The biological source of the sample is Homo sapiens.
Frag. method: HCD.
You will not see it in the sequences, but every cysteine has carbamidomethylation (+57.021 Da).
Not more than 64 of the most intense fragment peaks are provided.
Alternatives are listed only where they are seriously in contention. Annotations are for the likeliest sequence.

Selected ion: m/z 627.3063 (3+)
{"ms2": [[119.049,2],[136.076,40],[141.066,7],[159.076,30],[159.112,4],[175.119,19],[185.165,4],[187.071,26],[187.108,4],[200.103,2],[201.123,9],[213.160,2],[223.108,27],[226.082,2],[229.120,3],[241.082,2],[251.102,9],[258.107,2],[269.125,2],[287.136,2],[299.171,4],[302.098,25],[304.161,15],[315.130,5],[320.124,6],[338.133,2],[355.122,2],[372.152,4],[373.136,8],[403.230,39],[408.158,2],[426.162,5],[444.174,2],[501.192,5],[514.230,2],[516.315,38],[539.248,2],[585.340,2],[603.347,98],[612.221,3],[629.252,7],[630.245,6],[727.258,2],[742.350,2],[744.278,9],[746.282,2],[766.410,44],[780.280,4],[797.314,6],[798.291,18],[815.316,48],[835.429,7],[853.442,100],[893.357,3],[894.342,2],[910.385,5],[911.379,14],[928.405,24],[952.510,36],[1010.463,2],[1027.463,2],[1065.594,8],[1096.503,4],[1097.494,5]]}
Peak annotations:
175.119  y1 +R
304.161  y2 +E
403.230  y3 +V
516.315  y4 +L
603.347  y5 +S
766.410  y6 +Y
853.442  y7 +S
952.510  y8 +V
1065.594  y9 +L
187.071  b2 +DA
302.098  b3 +D
373.136  b4 +A
501.192  b5 +Q
744.278  b7 +EN
815.316  b8 +A
928.405  b9 +L
1027.463  b10 +V
287.136  y2-NH3
585.340  y5-H2O
835.429  y7-H2O
355.122  b4-H2O
612.221  b6-H2O
727.258  b7-NH3
798.291  b8-NH3
910.385  b9-H2O
911.379  b9-NH3
159.076  a2
159.112  internal VS-CO
185.165  internal LV-CO
187.108  internal VS
200.103  internal AQ
201.123  internal SL
213.160  internal LV
223.108  internal SY-CO
229.120  internal VE
251.102  internal SY
258.107  internal QE
299.171  internal NAL
315.130  internal DAQ
320.124  internal SYS-H2O
338.133  internal SYS
372.152  internal QEN
444.174  internal DAQE
136.076  Imm-Y
Top hit: DADAQENALVSYSLVER (confidence 99%)
Elemental formula: C79H126N22O31
Error: +0.6 ppm
Matched intensity: 92%
Backbone bonds with an ion: 14 of 16
Stretches of unproven order: D1-A2, E6-N7